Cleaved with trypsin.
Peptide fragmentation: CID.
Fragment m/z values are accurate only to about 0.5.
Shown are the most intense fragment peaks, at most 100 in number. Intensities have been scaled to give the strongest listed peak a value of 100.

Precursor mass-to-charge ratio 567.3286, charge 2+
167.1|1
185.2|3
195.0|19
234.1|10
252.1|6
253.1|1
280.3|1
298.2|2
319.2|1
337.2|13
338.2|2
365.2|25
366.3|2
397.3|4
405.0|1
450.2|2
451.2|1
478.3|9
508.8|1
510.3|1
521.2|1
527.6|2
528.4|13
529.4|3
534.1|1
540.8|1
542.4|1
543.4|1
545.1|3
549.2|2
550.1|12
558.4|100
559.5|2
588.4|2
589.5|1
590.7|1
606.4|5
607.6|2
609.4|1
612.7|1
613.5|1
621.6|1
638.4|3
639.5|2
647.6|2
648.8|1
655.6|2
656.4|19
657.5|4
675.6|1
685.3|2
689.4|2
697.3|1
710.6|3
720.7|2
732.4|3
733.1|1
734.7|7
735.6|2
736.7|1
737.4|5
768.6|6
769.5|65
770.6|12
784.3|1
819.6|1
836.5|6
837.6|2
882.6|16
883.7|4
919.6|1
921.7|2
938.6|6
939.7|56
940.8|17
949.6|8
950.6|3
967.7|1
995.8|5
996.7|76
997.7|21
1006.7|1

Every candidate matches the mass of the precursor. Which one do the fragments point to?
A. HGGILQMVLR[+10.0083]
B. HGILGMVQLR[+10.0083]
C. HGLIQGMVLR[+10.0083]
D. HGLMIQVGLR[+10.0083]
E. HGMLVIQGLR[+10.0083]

A.

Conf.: very strong, 99%
Fragment ions: 185.2 (y1); 298.2 (y2); 397.3 (y3); 528.4 (y4); 656.4 (y5); 769.5 (y6); 882.6 (y7); 939.7 (y8); 996.7 (y9); 195.0 (b2); 252.1 (b3); 365.2 (b4); 478.3 (b5); 606.4 (b6); 737.4 (b7); 836.5 (b8); 949.6 (b9); 638.4 (y5-18); 234.1 (b3-18); 337.2 (a4); 558.4 (parent-18^2); 366.3 (b4 M+1); 529.4 (y4 M+1); 607.6 (b6 M+1); 657.5 (y5 M+1); 770.6 (y6 M+1); 837.6 (b8 M+1); 883.7 (y7 M+1); 940.8 (y8 M+1); 950.6 (b9 M+1); 997.7 (y9 M+1)